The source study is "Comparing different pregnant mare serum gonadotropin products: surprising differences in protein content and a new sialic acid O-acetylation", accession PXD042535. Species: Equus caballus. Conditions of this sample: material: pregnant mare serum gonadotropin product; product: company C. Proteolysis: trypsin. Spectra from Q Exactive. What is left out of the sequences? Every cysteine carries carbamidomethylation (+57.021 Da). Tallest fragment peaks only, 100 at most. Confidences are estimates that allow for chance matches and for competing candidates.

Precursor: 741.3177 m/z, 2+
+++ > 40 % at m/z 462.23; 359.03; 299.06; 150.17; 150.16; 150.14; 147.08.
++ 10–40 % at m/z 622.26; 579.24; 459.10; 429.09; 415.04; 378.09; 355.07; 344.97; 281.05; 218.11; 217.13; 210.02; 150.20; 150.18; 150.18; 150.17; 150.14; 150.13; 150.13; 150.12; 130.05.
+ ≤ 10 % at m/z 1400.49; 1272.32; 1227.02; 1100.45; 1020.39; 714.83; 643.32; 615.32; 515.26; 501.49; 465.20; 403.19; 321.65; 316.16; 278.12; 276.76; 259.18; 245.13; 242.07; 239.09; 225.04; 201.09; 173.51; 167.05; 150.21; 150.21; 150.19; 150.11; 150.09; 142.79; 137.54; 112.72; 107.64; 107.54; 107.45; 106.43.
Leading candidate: LQSGAWGCCPFAQ - highly likely
Modified residues: only the fixed ones
Formula: C64H92N18O19S2
Calculated monoisotopic mass: 1480.6228 Da
Error: -1.3 ppm
Share of listed intensity explained: 24%
Termini: one end was not made by the enzyme
Stretches of unproven order: L1-W6, G7-C8, P10-F11
Peak assignments: [(130.05, "y1-NH3"), (147.08, "y1"), (201.09, "y2-NH3"), (218.11, "y2"), (316.16, "internal PFA"), (378.09, "internal GCC"), (462.23, "y4"), (615.32, "a6"), (622.26, "y5"), (643.32, "b6"), (1020.39, "b9")]